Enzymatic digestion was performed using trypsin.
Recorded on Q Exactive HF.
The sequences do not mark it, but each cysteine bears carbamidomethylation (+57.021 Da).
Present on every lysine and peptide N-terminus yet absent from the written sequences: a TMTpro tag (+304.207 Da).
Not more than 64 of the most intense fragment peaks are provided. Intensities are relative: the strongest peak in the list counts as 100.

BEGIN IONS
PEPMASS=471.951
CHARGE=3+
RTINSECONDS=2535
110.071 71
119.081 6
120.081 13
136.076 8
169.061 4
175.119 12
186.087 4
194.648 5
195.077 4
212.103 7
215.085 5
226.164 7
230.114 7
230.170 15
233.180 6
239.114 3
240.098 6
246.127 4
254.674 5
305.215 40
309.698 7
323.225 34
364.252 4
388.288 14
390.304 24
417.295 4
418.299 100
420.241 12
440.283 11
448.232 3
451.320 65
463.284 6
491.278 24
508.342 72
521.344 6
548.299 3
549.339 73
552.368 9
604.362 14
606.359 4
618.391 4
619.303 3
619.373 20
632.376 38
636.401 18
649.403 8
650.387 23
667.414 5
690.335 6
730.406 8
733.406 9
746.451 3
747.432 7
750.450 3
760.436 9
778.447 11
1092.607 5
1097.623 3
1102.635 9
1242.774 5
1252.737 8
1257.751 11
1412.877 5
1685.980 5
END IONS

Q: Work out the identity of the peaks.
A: 451.320 -> y1 +K | 226.164 -> y1++ | 508.342 -> y2 +G | 254.674 -> y2++ | 636.401 -> y3 +Q | 418.299 -> b1 +I | 549.339 -> b2 +M | 650.387 -> b3 +T | 778.447 -> b4 +Q | 618.391 -> y3-H2O | 619.373 -> y3-NH3 | 746.451 -> y4-H2O | 747.432 -> y4-NH3 | 632.376 -> b3-H2O | 760.436 -> b4-H2O | 390.304 -> a1 | 521.344 -> a2 | 750.450 -> a4 | 186.087 -> int QG | 212.103 -> int TQ-H2O | 230.114 -> int TQ | 305.215 -> intact tag

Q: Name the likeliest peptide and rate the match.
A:
1. IMTQQGK (0.99)